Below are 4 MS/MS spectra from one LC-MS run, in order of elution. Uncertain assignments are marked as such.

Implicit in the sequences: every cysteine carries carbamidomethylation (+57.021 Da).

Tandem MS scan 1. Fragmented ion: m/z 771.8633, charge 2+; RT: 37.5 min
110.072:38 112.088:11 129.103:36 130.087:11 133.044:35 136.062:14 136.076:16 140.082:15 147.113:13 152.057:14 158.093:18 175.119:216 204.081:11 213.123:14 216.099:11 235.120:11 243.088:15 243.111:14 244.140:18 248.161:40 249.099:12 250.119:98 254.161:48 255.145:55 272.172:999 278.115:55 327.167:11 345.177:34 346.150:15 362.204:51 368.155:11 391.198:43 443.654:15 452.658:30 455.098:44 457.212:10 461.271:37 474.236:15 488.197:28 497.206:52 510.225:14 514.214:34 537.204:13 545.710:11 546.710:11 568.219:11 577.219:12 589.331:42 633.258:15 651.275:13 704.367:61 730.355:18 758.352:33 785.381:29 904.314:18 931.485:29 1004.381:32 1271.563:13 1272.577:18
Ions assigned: none
Proposed sequence: unknown

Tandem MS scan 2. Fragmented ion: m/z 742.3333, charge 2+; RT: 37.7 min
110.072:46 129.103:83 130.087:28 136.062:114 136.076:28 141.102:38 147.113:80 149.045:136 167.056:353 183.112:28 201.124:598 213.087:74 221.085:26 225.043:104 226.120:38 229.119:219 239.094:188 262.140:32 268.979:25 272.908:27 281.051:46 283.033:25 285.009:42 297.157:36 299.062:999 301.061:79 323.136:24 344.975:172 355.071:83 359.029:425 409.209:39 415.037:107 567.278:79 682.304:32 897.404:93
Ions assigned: none
Proposed sequence: not identified

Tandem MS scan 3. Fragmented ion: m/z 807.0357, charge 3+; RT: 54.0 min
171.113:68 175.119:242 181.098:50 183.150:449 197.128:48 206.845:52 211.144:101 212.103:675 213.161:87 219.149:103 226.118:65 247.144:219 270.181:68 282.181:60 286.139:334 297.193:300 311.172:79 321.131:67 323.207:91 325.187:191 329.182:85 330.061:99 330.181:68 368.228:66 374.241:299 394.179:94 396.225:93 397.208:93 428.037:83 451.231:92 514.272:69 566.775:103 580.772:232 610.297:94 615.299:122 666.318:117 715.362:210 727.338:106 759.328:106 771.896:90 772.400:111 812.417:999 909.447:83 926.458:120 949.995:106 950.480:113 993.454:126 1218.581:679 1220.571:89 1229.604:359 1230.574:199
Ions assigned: none
Proposed sequence: unknown

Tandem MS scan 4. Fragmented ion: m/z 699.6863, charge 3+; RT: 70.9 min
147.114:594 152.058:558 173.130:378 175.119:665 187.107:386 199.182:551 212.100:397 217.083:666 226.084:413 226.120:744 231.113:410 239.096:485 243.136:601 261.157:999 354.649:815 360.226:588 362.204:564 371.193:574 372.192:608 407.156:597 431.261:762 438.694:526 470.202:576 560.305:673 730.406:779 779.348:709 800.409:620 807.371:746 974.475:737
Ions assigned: 147.114 y1, 261.157 y2, 360.226 y3, 362.204 a3, 371.193 int. GLEA, 372.192 b3-H2O, 407.156 int. ENY, 431.261 y4, 560.305 y5, 730.406 y7, 974.475 y9
Proposed sequence: EFLENYLLTDEGLEAVNK
Match probability: 90%
Alternative assignments: nothing close

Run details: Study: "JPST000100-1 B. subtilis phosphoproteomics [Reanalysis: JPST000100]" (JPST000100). The sample originates from Bacillus subtilis. Protein digestion was performed with trypsin. Run on TripleTOF 5600.